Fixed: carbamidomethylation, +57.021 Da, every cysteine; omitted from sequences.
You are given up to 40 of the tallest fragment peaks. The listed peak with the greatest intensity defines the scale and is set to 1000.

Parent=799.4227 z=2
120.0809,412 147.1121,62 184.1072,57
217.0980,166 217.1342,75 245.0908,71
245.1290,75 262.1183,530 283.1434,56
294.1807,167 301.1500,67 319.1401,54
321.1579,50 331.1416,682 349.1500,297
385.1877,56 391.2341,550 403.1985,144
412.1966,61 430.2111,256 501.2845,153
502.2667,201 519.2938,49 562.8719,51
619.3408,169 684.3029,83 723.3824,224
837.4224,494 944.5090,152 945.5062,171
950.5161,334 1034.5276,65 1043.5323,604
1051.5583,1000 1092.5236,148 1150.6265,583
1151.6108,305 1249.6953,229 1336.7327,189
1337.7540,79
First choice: FNSVVTLNGFQPFK, very high
Theoretical neutral mass: 1596.8300 Da | Error: +0.5 ppm | Matched intensity: 75% | Bonds covered: 11 of 13 | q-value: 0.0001 | Protein match: Nucleolar protein 56 (LOC113494788, A0A7E5VL44) | Position in protein: 42-55 | Organism: Trichoplusia ni | Measured neutral mass: 1596.831 Da | Residues whose order the peaks leave open: F1-N2, G9-F10
Peak identities: 120.0809 imm. F; 147.1121 y1; 217.1342 int. PF-CO; 245.0908 b2-NH3; 245.1290 int. PF; 262.1183 b2; 294.1807 y2; 301.1500 int. NSV; 319.1401 int. NGF; 321.1579 a3; 331.1416 b3-H2O; 349.1500 b3; 391.2341 y3; 430.2111 b4-H2O; 501.2845 y4-H2O; 502.2667 y4-NH3; 519.2938 y4; 723.3824 y6; 837.4224 y7; 950.5161 y8; 1034.5276 y9-NH3; 1051.5583 y9; 1150.6265 y10; 1249.6953 y11; 1336.7327 y12

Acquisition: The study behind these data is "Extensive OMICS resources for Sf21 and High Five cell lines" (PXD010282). Organisms in this study: Spodoptera frugiperda and Trichoplusia ni. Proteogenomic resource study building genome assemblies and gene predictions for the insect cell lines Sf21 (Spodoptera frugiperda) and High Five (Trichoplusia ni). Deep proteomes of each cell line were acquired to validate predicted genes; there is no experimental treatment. Experimental condition: strain: High Five; material: cells; extract: tryptic peptides, high pH reversed-phase prefractionated; method: MaxQuant Andromeda peak list, HCD FTMS. The sample was digested using trypsin. Processing: isotope clusters collapsed and converted to charge 1; other peaks left as measured.